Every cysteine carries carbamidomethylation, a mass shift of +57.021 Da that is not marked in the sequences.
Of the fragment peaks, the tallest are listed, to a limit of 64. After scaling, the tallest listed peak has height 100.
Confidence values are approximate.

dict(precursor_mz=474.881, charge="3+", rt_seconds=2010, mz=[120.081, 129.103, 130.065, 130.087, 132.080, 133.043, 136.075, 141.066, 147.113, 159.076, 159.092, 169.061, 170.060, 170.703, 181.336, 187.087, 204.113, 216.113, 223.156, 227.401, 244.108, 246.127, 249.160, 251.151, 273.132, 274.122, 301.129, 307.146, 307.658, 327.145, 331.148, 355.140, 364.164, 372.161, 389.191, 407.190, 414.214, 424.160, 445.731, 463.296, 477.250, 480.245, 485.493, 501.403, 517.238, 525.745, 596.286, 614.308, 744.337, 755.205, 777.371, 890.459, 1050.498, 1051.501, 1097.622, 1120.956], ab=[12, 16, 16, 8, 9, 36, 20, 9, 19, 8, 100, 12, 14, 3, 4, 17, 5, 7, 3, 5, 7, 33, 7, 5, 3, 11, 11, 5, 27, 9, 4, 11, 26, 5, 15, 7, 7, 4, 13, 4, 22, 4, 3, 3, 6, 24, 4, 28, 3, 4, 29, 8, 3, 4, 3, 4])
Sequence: EGWCLYHLGCK
Match probability: 0.99
Formula: C63H91N17O17S2
Theoretical neutral mass: 1421.6220 Da
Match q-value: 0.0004
Protein: Hydrogenase-2 small chain (hybO, P69743)
Taxon: Escherichia coli
Precursor neutral mass: 1421.621 Da
Labelled peaks:
147.113,y1
307.146,y2
364.164,y3
477.250,y4
614.308,y5
307.658,y5^2
777.371,y6
389.191,y6^2
890.459,y7
445.731,y7^2
1050.498,y8
525.745,y8^2
129.103,y1-H2O
130.087,y1-NH3
517.238,y8-NH3^2
169.061,b2-H2O
355.140,b3-H2O
159.076,a2
216.113,int GW-CO
223.156,int HL-CO
244.108,int GW
246.127,int CL-CO
251.151,int HL
274.122,int CL
301.129,int YH
414.214,int LYH
133.043,imm. C(cam)
136.075,imm. Y
159.092,imm. W
1051.501,y8 13C

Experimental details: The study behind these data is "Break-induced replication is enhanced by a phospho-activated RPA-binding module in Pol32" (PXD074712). The study covers Escherichia coli and Saccharomyces cerevisiae. Experimental condition: material: recombinant Trx-Pol32 RBM (aa 248-264) fusion protein expressed in E. coli; treatment: in vitro kinase reaction with TAP-tagged Cdc5. Protease for the digest: trypsin. Measured on Orbitrap Exploris 480 (HCD).